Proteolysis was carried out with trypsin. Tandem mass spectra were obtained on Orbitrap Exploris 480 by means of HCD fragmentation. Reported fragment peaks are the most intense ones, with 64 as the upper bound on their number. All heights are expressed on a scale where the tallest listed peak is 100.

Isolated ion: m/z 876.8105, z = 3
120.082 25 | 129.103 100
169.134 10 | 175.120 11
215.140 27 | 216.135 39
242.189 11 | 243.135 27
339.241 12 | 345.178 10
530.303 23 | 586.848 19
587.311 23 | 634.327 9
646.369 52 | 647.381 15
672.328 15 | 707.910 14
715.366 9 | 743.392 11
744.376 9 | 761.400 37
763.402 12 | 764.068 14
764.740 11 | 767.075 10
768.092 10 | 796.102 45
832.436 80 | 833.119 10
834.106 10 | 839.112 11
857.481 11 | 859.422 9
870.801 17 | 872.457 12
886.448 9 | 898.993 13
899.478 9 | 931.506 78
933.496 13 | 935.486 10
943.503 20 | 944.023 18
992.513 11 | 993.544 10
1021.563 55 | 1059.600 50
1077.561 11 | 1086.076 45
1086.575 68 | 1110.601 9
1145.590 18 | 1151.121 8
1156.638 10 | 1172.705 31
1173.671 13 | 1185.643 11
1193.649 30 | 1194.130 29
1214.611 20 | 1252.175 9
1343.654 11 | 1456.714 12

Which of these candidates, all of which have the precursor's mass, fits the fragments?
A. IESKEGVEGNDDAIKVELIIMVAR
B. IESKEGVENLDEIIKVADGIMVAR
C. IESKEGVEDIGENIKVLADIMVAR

Candidate B. A count of matched b and y ions gives 8 for A, 22 for B and 8 for C.

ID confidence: secure, 99%
Peak identities: 832.436 = y8, 931.506 = y9, 1086.575 = y20++ 13C, 1021.563 = y19++, 646.369 = y6, 1059.600 = y10, 1086.076 = y20++, 796.102 = y22+++, 216.135 = SK internal, 761.400 = y7, 1172.705 = y11, 1193.649 = y22++, 215.140 = a2, 243.135 = b2, 530.303 = y10++, 587.311 = b5, 1214.611 = b11, 943.503 = y17++, 586.848 = y11++, 870.801 = p-H2O+++, 672.328 = b12++, 707.910 = y13++, 898.993 = b16++, 1456.714 = b13, 839.112 = y23+++, 175.120 = y1, 743.392 = b7, 1343.654 = b12, 1077.561 = y20-NH3++, 242.189 = IK internal, 345.178 = ESK internal, 744.376 = y7-NH3